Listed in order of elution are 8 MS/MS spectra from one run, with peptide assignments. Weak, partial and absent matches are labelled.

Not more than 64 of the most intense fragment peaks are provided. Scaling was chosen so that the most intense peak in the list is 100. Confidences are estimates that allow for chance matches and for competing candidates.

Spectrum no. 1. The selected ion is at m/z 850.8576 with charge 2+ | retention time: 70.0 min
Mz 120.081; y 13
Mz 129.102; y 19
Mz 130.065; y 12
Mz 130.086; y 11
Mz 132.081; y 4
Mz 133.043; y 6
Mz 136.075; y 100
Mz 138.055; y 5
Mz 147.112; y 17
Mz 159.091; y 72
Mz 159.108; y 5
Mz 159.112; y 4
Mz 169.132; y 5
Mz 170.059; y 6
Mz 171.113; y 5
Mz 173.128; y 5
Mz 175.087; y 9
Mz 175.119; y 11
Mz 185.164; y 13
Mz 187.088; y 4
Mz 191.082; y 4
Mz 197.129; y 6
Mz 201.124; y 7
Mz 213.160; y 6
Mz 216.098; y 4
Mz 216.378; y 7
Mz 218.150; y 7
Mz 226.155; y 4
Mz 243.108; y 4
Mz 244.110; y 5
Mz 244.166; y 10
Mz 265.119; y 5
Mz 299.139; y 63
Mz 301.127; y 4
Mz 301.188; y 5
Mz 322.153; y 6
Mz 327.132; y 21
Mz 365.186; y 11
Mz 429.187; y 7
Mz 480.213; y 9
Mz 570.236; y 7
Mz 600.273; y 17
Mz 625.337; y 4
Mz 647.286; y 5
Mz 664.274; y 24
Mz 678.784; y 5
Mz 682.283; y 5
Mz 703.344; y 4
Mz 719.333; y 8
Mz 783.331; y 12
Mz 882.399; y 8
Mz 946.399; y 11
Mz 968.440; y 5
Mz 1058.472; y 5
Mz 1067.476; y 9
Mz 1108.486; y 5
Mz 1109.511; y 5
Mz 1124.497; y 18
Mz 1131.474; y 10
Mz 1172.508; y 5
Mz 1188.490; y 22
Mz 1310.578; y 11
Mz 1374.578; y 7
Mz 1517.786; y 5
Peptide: YYWGGQYTW[Oxidation]DM[Oxidation]AK
Est. probability: 90%
Runners-up: -
Peak labels: imm(Y) 136.08, imm(W) 159.09, a2+ 299.14, y5-H2O+ 664.27, y10+ 1188.49, b2+ 327.13, y1-H2O+ 129.10, y10-CH4SO+ 1124.50, y1+ 147.11, y6+ 783.33, y1-NH3+ 130.09, y3+ 365.19, y11-CH4SO+ 1310.58, y7+ 946.40, y9+ 1131.47, y4+ 480.21, y9-CH4SO+ 1067.48, y7-CH4SO+ 882.40, y6-CH4SO+ 719.33, internal WGGQ 429.19, y2-NH3+ 201.12, y2+ 218.15, y11+ 1374.58, b4+ 570.24, internal YT 265.12, y3-CH4SO+ 301.19, y11-H2O++ 678.78, internal WG 244.11, y5+ 682.28, internal WGG 301.13, internal GGQ 243.11

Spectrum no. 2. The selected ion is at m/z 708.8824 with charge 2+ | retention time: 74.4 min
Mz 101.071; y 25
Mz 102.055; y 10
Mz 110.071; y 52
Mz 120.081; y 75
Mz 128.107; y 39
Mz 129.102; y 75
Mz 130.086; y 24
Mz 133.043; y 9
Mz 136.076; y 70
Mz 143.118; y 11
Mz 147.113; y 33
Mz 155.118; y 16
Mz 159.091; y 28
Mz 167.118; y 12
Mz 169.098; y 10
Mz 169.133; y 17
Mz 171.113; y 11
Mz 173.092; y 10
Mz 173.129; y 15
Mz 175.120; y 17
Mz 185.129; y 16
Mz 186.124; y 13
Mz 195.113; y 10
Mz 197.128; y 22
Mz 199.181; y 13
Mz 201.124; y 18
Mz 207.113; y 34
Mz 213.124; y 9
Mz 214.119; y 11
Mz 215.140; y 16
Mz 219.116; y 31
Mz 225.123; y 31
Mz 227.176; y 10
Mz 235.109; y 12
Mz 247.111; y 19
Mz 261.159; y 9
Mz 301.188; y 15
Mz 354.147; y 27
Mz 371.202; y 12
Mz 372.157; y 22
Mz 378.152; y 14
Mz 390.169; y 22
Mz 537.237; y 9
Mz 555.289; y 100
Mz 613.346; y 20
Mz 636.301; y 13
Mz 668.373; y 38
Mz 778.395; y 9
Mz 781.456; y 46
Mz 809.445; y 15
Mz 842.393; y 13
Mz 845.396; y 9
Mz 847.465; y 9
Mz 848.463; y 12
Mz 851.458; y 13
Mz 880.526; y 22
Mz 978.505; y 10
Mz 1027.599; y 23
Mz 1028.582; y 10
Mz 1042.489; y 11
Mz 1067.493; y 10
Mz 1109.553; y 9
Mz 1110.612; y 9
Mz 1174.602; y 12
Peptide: [Acetyl]-LSM[Oxidation]FVLLPSHSK
Est. probability: 85%
Runners-up: something else, probability 15%
Peak labels: y5+ 555.29, y1-H2O+ 129.10, imm(F) 120.08, imm(H) 110.07, y7+ 781.46, a1+ 128.11, y6+ 668.37, y1+ 147.11, b2-H2O+ 225.12, y1-NH3+ 130.09, y9+ 1027.60, y8+ 880.53, b3+ 390.17, b3-H2O+ 372.16, a2+ 215.14, internal LL-CO 199.18, b5+ 636.30, y3+ 371.20, internal LL 227.18, b4+ 537.24

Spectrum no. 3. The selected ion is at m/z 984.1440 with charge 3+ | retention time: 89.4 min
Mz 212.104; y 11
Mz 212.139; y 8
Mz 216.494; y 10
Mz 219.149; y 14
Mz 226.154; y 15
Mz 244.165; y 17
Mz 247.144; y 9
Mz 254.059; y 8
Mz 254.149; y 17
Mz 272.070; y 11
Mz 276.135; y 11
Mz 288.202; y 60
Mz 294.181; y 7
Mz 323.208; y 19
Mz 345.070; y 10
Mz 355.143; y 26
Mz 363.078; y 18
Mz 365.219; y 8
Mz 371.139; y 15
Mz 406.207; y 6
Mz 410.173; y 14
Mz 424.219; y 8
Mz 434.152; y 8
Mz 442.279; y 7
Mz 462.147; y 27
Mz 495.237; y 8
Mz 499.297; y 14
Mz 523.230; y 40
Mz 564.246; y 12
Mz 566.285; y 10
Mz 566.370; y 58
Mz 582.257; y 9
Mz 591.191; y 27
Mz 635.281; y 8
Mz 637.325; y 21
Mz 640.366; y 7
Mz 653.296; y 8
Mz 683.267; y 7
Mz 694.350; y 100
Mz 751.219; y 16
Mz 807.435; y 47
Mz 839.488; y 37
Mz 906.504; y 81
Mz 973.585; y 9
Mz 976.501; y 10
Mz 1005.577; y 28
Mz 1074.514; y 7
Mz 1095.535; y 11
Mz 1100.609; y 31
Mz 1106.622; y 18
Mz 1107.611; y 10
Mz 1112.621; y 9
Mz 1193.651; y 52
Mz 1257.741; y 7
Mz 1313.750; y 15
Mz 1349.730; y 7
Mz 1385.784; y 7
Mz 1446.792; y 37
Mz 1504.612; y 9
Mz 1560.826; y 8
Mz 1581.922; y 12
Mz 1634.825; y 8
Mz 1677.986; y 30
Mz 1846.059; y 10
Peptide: FVM[Dioxidation]TAASC[Carbamidomethyl]FQSQNPGVSTVVLGAYDLR
Est. probability: 90%
Runners-up: -
Peak labels: y6+ 694.35, y8+ 906.50, y2+ 288.20, y11+ 1193.65, y7+ 807.44, y14+ 1446.79, y9+ 1005.58, y5+ 637.33, y10+ 1106.62, internal PGV 254.15, b3+ 410.17, a2+ 219.15, b5-H2O+ 564.25, internal FQ 276.14, internal NP 212.10, b5+ 582.26, b2+ 247.14, b13+ 1504.61, b6+ 653.30, b6-H2O+ 635.28, y15+ 1560.83, y13+ 1349.73

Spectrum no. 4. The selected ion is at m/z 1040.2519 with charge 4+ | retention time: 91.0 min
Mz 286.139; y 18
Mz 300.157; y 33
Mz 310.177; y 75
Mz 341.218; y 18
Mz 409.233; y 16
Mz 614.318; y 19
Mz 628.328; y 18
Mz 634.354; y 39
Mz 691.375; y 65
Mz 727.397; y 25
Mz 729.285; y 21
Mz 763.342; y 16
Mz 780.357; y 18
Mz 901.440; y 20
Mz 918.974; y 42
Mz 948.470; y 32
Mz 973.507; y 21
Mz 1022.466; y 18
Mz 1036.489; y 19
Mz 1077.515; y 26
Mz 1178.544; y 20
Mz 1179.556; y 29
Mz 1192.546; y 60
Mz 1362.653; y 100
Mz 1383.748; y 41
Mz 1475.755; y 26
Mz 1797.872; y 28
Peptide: IADISQVYTQNAEMRPLGC[Carbamidomethyl]C[Carbamidomethyl]M[Oxidation]ILIGIDEEQGPQVYK as its M+2 isotope
Est. probability: 35%
Runners-up: IADISQVYTQNAEM[Oxidation]RPLGC[Carbamidomethyl]C[Carbamidomethyl]MILIGIDEEQGPQVYK as its M+2 isotope, probability 35%; IADISQVYTQN[Deamidated]AEM[Oxidation]RPLGC[Carbamidomethyl]C[Carbamidomethyl]MILIGIDEEQGPQVYK as its M+1 isotope, probability 15%; something else, probability 15%
Peak labels, assuming the first: y12+ 1362.65, y2+ 310.18, y6+ 691.38, y10+ 1192.55, y5+ 634.35, b3+ 300.16, y8+ 948.47, y9+ 1077.52, y13+ 1475.76, b7+ 727.40, b9-H2O+ 973.51, b6+ 628.33, internal GID 286.14

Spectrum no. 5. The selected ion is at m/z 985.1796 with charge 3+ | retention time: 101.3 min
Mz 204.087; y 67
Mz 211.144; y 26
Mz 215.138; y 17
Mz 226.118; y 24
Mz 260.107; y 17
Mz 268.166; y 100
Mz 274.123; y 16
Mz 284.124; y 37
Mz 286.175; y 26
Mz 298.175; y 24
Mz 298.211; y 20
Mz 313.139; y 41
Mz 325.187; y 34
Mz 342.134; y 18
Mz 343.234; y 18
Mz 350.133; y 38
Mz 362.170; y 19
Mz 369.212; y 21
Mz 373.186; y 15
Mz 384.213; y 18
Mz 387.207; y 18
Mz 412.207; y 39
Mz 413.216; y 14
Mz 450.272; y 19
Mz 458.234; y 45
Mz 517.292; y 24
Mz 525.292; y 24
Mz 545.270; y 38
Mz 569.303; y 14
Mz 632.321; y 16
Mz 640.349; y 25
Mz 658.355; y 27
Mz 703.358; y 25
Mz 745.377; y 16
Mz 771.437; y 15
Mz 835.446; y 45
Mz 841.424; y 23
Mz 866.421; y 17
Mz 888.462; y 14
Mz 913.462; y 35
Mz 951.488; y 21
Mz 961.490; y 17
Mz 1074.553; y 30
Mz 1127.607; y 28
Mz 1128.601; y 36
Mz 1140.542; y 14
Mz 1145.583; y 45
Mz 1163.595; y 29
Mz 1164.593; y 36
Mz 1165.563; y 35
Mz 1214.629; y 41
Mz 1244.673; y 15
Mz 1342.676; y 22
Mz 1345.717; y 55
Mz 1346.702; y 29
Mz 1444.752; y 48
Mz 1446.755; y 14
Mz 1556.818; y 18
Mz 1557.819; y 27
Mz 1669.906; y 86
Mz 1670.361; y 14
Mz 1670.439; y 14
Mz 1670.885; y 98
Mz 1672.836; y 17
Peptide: ATLVC[Carbamidomethyl]LISDFYPGAVTVAWK[Carboxymethyl]ADSSPVK
Est. probability: 35%
Runners-up: something else, probability 65%
Peak labels: b3-H2O+ 268.17, y16+ 1670.89, internal TVAW 458.23, b5+ 545.27, internal SDF 350.13, internal PGAV 325.19, y12+ 1346.70, y15-NH3+ isotope 1557.82, b6+ 658.36, b3+ 286.18, y7+ 703.36, b6-H2O+ 640.35, y5+ 517.29, internal PGA 226.12, y3+ 343.23, y15-NH3+ 1556.82, y26+++ 961.49, y6+ 632.32, internal LVC[Carbamidomethyl] 373.19, b7+ 771.44

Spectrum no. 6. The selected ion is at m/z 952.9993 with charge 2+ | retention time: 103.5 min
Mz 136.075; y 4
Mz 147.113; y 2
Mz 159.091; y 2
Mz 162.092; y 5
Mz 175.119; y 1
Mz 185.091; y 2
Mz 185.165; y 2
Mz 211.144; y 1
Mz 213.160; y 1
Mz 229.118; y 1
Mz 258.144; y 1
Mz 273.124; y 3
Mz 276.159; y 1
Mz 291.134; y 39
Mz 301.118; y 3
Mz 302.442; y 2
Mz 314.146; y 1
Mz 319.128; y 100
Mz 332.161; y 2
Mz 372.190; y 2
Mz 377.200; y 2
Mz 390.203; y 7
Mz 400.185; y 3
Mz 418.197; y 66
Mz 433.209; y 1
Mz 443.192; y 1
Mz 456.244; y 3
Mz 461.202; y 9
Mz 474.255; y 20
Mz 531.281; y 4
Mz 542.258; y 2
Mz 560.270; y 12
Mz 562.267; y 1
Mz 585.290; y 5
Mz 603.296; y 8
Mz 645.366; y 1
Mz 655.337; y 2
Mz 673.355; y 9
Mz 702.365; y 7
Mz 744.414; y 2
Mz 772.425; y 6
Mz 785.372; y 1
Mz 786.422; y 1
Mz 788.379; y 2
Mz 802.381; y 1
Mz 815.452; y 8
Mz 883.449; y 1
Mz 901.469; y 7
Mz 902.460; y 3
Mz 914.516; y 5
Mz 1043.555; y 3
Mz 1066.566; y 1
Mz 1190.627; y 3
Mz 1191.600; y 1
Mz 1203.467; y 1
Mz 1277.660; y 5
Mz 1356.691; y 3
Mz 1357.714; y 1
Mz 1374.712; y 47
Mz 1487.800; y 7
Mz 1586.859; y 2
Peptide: [Delta:H(2)C(2)]-EYVLPSFEVIVEPTEK
Est. probability: 90%
Runners-up: -
Peak labels: b2+ 319.13, b3+ 418.20, y12+ 1374.71, a2+ 291.13, y4+ 474.26, internal PSFEV 560.27, internal PSFE 461.20, internal PSFEVI 673.36, y7+ 815.45, y5+ 603.30, y13+ 1487.80, y6+ 702.37, a3+ 390.20, y8+ 914.52, y11+ 1277.66, y5-H2O+ 585.29, imm(Y) 136.08, b4+ 531.28, y9+ 1043.56, b2-H2O+ 301.12, b3-H2O+ 400.19, y10+ 1190.63, y4-H2O+ 456.24, y12-H2O+ 1356.69, y14+ 1586.86, y3+ 377.20, internal PS 185.09, internal PSF 332.16, internal VL-CO 185.17, y1+ 147.11, y2-H2O+ 258.14, internal VL 213.16, internal LP 211.14, internal EV 229.12

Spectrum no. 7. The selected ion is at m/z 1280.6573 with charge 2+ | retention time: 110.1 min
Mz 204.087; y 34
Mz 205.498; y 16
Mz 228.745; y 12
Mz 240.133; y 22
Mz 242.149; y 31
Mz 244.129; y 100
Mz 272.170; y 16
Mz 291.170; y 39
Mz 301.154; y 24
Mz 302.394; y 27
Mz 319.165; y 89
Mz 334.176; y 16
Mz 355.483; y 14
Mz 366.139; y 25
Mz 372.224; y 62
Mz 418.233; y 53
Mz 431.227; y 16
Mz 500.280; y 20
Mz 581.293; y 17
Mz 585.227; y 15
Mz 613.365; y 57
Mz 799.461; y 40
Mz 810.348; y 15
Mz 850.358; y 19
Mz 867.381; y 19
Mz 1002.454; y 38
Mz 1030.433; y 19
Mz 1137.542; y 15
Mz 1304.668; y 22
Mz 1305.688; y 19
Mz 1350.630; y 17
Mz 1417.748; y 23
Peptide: [Acetyl]-LYVYNDGYLLNYDLSVLQKPQ
Est. probability: 90%
Runners-up: -
Peak labels: y2+ 244.13, b2+ 319.17, y3+ 372.22, y5+ 613.37, b3+ 418.23, y7+ 799.46, a2+ 291.17, a8+ 1002.45, internal LQ 242.15, b2-H2O+ 301.15, y12+ 1417.75, y11+ 1304.67, y4+ 500.28, b7-NH3+ 850.36, b8+ 1030.43, b7+ 867.38, b4+ 581.29, internal GYL 334.18, b6+ 810.35

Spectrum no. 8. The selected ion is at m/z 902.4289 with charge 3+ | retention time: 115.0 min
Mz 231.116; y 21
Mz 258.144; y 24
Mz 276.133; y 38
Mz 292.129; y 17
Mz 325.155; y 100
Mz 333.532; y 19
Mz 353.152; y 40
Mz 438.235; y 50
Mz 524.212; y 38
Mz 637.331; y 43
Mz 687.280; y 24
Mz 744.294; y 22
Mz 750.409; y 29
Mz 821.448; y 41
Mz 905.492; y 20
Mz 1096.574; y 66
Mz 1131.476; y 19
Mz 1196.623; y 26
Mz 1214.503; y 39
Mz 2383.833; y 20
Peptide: [Delta:H(2)C(2)]-YYGGGYGSTQATFMVFQALAQYQK
Est. probability: 40%
Runners-up: something else, probability 60%
Peak labels: a2+ 325.16, y9+ 1096.57, y3+ 438.24, y5+ 637.33, y7+ 821.45, b2+ 353.15, b12-H2O+ 1214.50, internal FQ 276.13, b5+ 524.21, y6+ 750.41, y2-NH3+ 258.14, b6+ 687.28, b7+ 744.29, internal MV 231.12, b11+ 1131.48, internal QY 292.13

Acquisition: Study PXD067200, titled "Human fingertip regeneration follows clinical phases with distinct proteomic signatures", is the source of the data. The sample material stems from Homo sapiens. Human fingertip amputations were treated with a silicone finger cap with a reservoir from which wound fluid was collected at regular intervals during regeneration. Wound fluid proteomes were profiled by gel-based LC-MS/MS to characterize four clinically defined regeneration phases (coagulation, hypergranulation, proliferation, epithelialization). Each wound fluid sample was separated on a gel and cut into several regions that were measured separately. Experimental condition: material: wound fluid; clinical group: fingertip amputation wound; treatment: silicone finger cap. Digest: trypsin. The instrument was Q Exactive HF.